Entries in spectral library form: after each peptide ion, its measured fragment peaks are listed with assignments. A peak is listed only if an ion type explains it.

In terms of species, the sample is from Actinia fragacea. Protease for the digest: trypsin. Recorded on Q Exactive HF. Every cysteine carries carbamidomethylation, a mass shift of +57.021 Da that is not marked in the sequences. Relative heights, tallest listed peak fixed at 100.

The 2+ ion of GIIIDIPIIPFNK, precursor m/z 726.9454
120.080 17 imm(F)
129.102 6 y1-H2O
143.117 9 a2
147.112 7 y1
171.112 13 b2
261.155 14 y2
284.196 34 b3
408.221 6 y3
505.274 100 y4
512.304 16 b5
618.355 7 y5
828.491 40 y7
941.574 10 y8
1056.595 12 y9
1169.684 6 y10
Certainty: 0.99

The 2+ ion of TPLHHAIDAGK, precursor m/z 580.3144
110.071 66 imm(H)
129.102 100 y1-H2O
130.086 49 y1-NH3
147.112 50 y1
171.112 45 a2
186.123 45 y2-H2O
199.106 25 b2
204.134 57 y2
275.169 75 y3
294.180 27 b3-H2O
348.200 13 int PLH
390.196 19 y4
424.719 29 y8^2+
437.213 34 int HAID
449.248 20 b4
529.788 20 y10^2+
568.295 12 b5-H2O
574.316 39 y6
711.373 70 y7
848.431 36 y8
885.449 27 b8
Certainty: 0.99

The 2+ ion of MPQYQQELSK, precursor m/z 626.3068
101.071 38 imm(Q)
102.055 12 imm(E)
104.053 49 imm(M)
129.102 59 y1-H2O
130.086 19 y1-NH3
136.075 28 imm(Y)
147.112 45 y1
201.105 21 a2
216.133 10 y2-H2O
229.100 10 b2
234.144 32 y2
347.227 20 y3
357.157 15 b3
371.191 8 int QEL
389.181 11 int PQY
420.187 7 int QYQ
476.267 10 y4
503.253 19 y8-H2O^2+
517.239 8 int PQYQ
552.272 16 y9-NH3^2+
560.782 100 y9^2+
604.326 18 y5
617.297 10 parent-H2O^2+
617.793 14 parent-NH3^2+
645.296 8 int PQYQQ
715.365 13 y6-NH3
732.385 18 y6
774.336 14 int PQYQQE
895.448 74 y7
1006.482 22 y8-NH3
1023.506 36 y8
1120.558 31 y9
Certainty: 0.99

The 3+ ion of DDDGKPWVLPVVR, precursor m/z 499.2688
158.092 2 y1-NH3
159.091 3 imm(W)
169.133 6 int PV-CO
175.118 14 y1
183.148 2 int LP-CO
186.122 6 int GK
197.127 7 int PV
203.065 14 a2
211.143 2 int LP
231.060 11 b2
235.657 21 y4^2+
256.143 5 int PW-CO
257.160 3 y2-NH3
274.186 5 y2
284.138 13 int PW
292.198 3 y5^2+
296.195 3 int PVV
301.148 2 int DGK
346.086 2 b3
373.253 9 y3
383.206 11 int PWV
453.279 6 y4-NH3
469.254 1 int GKPW
470.306 100 y4
483.295 5 y8^2+
496.287 2 int PWVL
511.300 2 int KPWV
513.190 2 b5-H2O
531.200 3 b5
583.389 19 y5
682.455 7 y6
796.320 2 b7-H2O
814.333 11 b7
868.533 3 y7
885.404 4 a8
895.385 4 b8-H2O
913.400 15 b8
965.587 20 y8
Certainty: 0.99

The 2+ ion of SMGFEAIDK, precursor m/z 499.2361
102.055 22 imm(E)
104.053 16 imm(M)
120.081 65 imm(F)
129.102 70 y1-H2O
130.086 24 y1-NH3
147.112 37 y1
191.084 100 a2
219.079 23 b2
262.138 33 y2
334.137 17 int GFE
348.154 9 int FEA
375.220 19 y3
405.175 35 int GFEA
446.258 19 y4
557.286 9 y5-H2O
575.298 18 y5
722.369 11 y6
779.389 96 y7
Certainty: 0.99